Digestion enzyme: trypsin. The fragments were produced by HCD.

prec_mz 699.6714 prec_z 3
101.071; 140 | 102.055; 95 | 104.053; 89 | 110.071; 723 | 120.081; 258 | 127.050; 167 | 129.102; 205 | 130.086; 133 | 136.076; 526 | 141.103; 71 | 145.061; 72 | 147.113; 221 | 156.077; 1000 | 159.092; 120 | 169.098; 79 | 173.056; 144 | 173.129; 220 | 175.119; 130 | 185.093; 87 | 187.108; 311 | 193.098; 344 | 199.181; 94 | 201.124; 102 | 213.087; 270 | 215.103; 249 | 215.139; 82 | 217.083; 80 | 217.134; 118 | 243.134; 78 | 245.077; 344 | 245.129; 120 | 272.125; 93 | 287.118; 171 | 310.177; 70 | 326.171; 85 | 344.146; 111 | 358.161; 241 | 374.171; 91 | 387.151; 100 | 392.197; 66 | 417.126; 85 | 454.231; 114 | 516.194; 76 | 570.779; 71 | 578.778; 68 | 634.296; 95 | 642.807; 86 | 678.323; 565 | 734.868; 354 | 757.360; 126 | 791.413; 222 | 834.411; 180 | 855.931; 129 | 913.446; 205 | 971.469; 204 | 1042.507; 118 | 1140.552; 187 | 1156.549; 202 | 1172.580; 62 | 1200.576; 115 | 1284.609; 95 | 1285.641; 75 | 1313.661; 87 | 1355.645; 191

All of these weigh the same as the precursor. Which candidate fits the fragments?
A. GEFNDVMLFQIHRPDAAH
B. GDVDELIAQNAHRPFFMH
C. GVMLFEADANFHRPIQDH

The answer is B.

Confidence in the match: confident
Fragment matches:
immonium Q: 101.071
immonium E: 102.055
immonium M: 104.053
immonium H: 110.071
immonium F: 120.081
a2: 145.061
y1: 156.077
b2: 173.056
int DV-CO: 187.108
int DV: 215.103
int EL-CO: 215.139
int DE-CO: 217.083
int PF-CO: 217.134
int EL: 243.134
int DE: 245.077
int PF: 245.129
b3: 272.125
y2: 287.118
int VDE: 344.146
int DEL: 358.161
b4: 387.151
int PFF: 392.197
b5: 516.194
y9²⁺: 578.778
y10-NH3²⁺: 634.296
y10²⁺: 642.807
y11²⁺: 678.323
y12²⁺: 734.868
y13²⁺: 791.413
y6: 834.411
y14²⁺: 855.931
y15²⁺: 913.446
y7: 971.469
y8: 1042.507
y9: 1156.549
y10: 1284.609
y11: 1355.645